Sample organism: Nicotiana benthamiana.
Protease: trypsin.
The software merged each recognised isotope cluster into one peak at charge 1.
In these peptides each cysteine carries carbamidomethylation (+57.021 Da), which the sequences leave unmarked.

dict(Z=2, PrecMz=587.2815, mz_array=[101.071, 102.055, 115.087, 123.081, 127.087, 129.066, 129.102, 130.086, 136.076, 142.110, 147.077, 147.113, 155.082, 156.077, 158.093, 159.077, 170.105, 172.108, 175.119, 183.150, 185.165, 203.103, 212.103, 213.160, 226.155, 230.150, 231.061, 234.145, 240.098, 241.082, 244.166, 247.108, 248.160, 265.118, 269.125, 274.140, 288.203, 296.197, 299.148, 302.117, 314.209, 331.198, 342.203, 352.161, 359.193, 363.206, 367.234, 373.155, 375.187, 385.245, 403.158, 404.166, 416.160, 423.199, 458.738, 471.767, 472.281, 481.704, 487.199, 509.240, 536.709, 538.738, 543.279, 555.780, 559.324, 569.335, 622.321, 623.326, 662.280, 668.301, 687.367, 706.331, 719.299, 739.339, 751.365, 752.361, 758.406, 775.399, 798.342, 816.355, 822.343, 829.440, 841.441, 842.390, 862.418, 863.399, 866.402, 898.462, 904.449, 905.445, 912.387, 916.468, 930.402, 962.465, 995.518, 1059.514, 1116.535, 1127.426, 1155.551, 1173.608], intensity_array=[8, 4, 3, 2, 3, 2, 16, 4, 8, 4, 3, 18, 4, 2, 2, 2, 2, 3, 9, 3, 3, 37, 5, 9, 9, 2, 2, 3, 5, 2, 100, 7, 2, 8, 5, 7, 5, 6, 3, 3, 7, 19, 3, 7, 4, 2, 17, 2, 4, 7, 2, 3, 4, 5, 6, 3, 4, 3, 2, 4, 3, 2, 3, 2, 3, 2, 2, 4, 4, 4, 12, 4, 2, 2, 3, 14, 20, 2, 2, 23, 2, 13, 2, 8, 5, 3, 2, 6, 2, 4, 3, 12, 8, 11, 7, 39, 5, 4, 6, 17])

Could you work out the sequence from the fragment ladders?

The 2+ precursor at m/z 587.2815 corresponds to a neutral mass of 1172.548 Da.

y fragments, read from the C-terminus, starting with one water and one proton (19.018):
y1 147.113: +128.095 = K
y2 244.166: +97.053 = P
y3 359.193: +115.027 = D
y4 472.281: +113.088 = L/I
y6 687.367: +215.086 = a gap that fits N + T, or Q + S (order open)
y7 758.406: +71.039 = A
y8 905.445: +147.039 = M(+15.99)
y9 962.465: +57.020 = G
y10 1059.514: +97.049 = P
y11 1116.535: +57.021 = G
From the last y ion up to MH+: 57.02 = G

b ions in order from the N-terminus, measured from a proton (1.007):
b(n) 212.103: +211.096 = a gap that fits N + P (order open)
b(n) 269.125: +57.022 = G
b(n) 416.160: +147.035 = M(+15.99)
b(n) 487.199: +71.039 = A
b(n) 930.402: +443.203 = a gap, left open
Final b -> MH+ less water: 225.14 = a gap that fits K + P (order open)

These singly charged ions give only part of the sequence: GGPGM(+15.99)A<215.086>LDPK. Leu and Ile weigh the same, so both are written L.

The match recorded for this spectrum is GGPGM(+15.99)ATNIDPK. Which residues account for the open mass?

TN accounts for the 215.086 gap (calc. 215.091).
Calculated mass 1172.550 Da; observed 1172.548 Da.

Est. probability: 0.99
Matched peaks: y1-H2O at 129.102, y1-NH3 at 130.086, y1 at 147.113, b3 at 212.103, y2-H2O at 226.155, y2 at 244.166, b4 at 269.125, PGM(+15.99) internal at 302.117, b5-CH4SO at 352.161, y3 at 359.193, PGM(+15.99)A internal at 373.155, b5 at 416.160, b6-CH4SO at 423.199, y4 at 472.281, b6 at 487.199, y6 at 687.367, y7 at 758.406, b9-NH3 at 798.342, y8-CH4SO at 841.441, b10-CH4SO at 866.402, y9-CH4SO at 898.462, y8 at 905.445, b10-H2O at 912.387, b10 at 930.402, y9 at 962.465, y10-CH4SO at 995.518, y10 at 1059.514, y11 at 1116.535